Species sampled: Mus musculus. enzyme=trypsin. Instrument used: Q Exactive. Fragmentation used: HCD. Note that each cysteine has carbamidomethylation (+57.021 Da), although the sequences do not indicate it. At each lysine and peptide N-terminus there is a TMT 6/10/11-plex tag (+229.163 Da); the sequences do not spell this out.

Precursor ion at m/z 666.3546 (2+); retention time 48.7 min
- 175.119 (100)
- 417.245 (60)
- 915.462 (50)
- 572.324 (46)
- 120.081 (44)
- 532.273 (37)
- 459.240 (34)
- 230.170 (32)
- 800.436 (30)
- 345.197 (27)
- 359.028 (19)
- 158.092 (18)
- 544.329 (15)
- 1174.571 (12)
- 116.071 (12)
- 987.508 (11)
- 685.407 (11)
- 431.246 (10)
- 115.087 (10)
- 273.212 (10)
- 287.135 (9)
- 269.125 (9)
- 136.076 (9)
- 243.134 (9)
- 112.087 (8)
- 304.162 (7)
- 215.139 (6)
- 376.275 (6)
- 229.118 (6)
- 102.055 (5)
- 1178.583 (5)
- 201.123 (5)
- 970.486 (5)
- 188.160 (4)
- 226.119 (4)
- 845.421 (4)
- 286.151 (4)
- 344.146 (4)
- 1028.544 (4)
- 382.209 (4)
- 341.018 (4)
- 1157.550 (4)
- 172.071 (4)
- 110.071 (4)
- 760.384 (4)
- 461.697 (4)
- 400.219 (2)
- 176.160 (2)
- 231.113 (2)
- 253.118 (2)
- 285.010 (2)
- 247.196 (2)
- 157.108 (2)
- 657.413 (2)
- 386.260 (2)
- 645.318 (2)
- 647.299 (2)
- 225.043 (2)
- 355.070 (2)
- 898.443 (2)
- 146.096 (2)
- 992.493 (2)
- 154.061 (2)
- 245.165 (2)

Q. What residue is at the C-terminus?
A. Arginine, written R.

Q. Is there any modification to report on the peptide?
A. Yes, it carries deamidation on Q8.

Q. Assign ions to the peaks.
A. 175.12 y1+, 304.16 y2+, 417.25 y3+, 532.27 y4+, 647.30 y5+, 760.38 y6+, 987.51 y8+, 345.20 b1+, 459.24 b2+, 572.32 b3+, 685.41 b4+, 800.44 b5+, 915.46 b6+, 1028.54 b7+, 157.11 y1-H2O+, 158.09 y1-NH3+, 286.15 y2-H2O+, 287.14 y2-NH3+, 400.22 y3-NH3+, 970.49 y8-NH3+, 898.44 b6-NH3+, 431.25 a2+, 544.33 a3+, 657.41 a4+, 201.12 ID-CO internal, 215.14 LQ[+0.9840]-CO internal, 229.12 ID internal, 243.13 LQ[+0.9840] internal, 344.15 IDD internal, 112.09 Imm-R-NH3, 230.17 tag ion

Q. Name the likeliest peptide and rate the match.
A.
- DNLIDDLQ[+0.9840]R - confident

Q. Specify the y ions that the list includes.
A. y1, y2, y3, y4, y5, y6 and y8.